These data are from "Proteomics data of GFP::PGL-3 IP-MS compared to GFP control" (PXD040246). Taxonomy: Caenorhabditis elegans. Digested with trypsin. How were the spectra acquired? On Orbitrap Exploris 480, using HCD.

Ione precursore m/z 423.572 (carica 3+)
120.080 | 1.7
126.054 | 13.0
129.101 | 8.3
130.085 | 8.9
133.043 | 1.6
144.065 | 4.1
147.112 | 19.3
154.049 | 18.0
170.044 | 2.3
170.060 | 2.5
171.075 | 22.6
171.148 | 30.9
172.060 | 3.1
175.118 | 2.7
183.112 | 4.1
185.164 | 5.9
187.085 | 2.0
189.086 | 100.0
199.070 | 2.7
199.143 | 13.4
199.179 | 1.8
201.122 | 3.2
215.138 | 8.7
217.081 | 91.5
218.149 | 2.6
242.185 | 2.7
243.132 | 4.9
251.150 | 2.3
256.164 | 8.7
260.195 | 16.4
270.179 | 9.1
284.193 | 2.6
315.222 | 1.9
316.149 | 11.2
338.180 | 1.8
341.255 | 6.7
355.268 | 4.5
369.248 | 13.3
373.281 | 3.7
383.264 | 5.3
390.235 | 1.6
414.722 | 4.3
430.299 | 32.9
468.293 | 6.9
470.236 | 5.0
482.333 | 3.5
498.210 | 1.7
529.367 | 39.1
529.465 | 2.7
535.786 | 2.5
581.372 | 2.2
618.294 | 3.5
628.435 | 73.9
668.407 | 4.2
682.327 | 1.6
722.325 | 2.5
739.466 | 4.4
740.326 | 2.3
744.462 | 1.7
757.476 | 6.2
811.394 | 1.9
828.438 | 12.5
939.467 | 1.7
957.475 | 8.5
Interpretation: VVIEC(+57.02)SIHLAK - very strong, 99%
PTMs: carbamidomethylation on C5
Intensity explained: 20%
Bond coverage: 8 of 10
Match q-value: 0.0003
Protein: Telomere_reg-2 domain-containing protein (CELE_F55A12.5, O01756)
Location: 147-157
Taxon: Caenorhabditis elegans
Residues the ladder does not order: H8-L9
Peak identities:
120.080 | 1.7 "n/a"
126.054 | 13.0 "n/a"
129.101 | 8.3 "y1-H2O"
130.085 | 8.9 "y1-NH3"
133.043 | 1.6 "imm. C(cam)"
144.065 | 4.1 "n/a"
147.112 | 19.3 "y1"
154.049 | 18.0 "n/a"
170.044 | 2.3 "n/a"
170.060 | 2.5 "n/a"
171.075 | 22.6 "n/a"
171.148 | 30.9 "a2"
172.060 | 3.1 "n/a"
175.118 | 2.7 "n/a"
183.112 | 4.1 "n/a"
185.164 | 5.9 "n/a"
187.085 | 2.0 "n/a"
189.086 | 100.0 "n/a"
199.070 | 2.7 "n/a"
199.143 | 13.4 "b2"
199.179 | 1.8 "n/a"
201.122 | 3.2 "y2-NH3"
215.138 | 8.7 "n/a"
217.081 | 91.5 "n/a"
218.149 | 2.6 "y2"
242.185 | 2.7 "n/a"
243.132 | 4.9 "n/a"
251.150 | 2.3 "n/a"
256.164 | 8.7 "n/a"
260.195 | 16.4 "n/a"
270.179 | 9.1 "n/a"
284.193 | 2.6 "n/a"
315.222 | 1.9 "n/a"
316.149 | 11.2 "n/a"
338.180 | 1.8 "n/a"
341.255 | 6.7 "n/a"
355.268 | 4.5 "n/a"
369.248 | 13.3 "n/a"
373.281 | 3.7 "n/a"
383.264 | 5.3 "n/a"
390.235 | 1.6 "n/a"
414.722 | 4.3 "y7++"
430.299 | 32.9 "n/a"
468.293 | 6.9 "y4"
470.236 | 5.0 "y8-H2O++"
482.333 | 3.5 "n/a"
498.210 | 1.7 "n/a"
529.367 | 39.1 "n/a"
529.465 | 2.7 "n/a"
535.786 | 2.5 "y9++"
581.372 | 2.2 "y5"
618.294 | 3.5 "n/a"
628.435 | 73.9 "n/a"
668.407 | 4.2 "y6"
682.327 | 1.6 "n/a"
722.325 | 2.5 "n/a"
739.466 | 4.4 "n/a"
740.326 | 2.3 "n/a"
744.462 | 1.7 "n/a"
757.476 | 6.2 "n/a"
811.394 | 1.9 "n/a"
828.438 | 12.5 "y7"
939.467 | 1.7 "y8-H2O"
957.475 | 8.5 "y8"